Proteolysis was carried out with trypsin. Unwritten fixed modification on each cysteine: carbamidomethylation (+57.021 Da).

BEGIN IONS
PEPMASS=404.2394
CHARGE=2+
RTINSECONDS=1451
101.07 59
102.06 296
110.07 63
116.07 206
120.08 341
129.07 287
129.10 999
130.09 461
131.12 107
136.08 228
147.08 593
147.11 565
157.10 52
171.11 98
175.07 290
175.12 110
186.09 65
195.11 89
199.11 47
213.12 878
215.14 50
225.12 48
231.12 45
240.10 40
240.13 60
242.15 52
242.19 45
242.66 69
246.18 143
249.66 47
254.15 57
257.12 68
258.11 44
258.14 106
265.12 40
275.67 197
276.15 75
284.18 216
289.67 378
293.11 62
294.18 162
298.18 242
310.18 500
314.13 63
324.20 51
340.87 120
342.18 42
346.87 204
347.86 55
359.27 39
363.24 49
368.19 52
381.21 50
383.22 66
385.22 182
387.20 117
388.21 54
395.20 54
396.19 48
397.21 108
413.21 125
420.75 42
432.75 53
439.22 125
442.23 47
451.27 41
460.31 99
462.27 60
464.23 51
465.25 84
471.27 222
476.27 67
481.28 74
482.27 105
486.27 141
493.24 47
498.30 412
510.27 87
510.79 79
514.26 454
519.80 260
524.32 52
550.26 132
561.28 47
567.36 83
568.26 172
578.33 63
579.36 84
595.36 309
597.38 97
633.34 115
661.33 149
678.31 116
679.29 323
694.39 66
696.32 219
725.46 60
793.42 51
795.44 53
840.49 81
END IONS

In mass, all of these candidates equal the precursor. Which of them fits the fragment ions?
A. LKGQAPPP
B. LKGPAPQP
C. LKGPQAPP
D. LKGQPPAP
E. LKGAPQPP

Option A.

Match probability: 99%
Fragment annotation: {"101.07": "imm Q", "116.07": "y1", "195.11": "y2-H2O", "213.12": "y2", "242.19": "b2", "249.66": "b5 2+", "257.12": "GQA internal", "289.67": "b6-NH3 2+", "298.18": "b6 2+", "310.18": "y3", "381.21": "y4", "385.22": "KGQA internal", "481.28": "b5-NH3", "498.30": "b5", "567.36": "a6", "578.33": "b6-NH3", "595.36": "b6", "694.39": "y7"}